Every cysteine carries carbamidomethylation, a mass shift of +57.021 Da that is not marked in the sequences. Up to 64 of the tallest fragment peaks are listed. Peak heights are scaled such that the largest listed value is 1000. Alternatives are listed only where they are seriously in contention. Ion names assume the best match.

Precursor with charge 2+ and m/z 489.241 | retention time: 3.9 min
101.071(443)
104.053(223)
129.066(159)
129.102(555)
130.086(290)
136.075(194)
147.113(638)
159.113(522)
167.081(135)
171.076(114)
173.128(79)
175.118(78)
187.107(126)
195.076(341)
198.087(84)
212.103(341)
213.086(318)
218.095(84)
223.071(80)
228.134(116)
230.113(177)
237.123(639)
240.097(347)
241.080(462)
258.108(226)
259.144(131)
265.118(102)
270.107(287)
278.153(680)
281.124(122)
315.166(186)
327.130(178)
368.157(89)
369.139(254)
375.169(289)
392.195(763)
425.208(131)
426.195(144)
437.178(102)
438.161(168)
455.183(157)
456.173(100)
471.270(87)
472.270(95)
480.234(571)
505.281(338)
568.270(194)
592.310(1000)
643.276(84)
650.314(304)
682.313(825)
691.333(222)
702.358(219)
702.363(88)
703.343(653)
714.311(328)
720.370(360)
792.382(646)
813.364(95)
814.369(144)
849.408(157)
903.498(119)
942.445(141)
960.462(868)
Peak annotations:
147.113 y1 +K
278.153 y2 +M
392.195 y3 +N
505.281 y4 +L
592.310 y5 +S
720.370 y6 +Q
849.408 y7 +E
425.208 y7++
258.108 b2 +QE
129.102 y1-H2O
130.086 y1-NH3
375.169 y3-NH3
702.363 y6-H2O
703.343 y6-NH3
240.097 b2-H2O
241.080 b2-NH3
368.157 b3-H2O
369.139 b3-NH3
455.183 b4-H2O
456.173 b4-NH3
568.270 b5-H2O
682.313 b6-H2O
101.071 a1
230.113 a2
480.234 parent-H2O++
228.134 int. LN
315.166 int. SLN
104.053 imm M
Peptide call: QEQSLNMK
Confidence: secure, 99%
Modifications: none; Matched intensity: 57%; Backbone bonds with an ion: 7 of 7; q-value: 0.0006; Precursor neutral mass: 976.467 Da; Order taken from the database: none

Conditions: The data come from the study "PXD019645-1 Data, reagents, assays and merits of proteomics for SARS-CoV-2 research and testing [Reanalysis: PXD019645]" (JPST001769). Protease: trypsin. Data acquired on Orbitrap Fusion Lumos.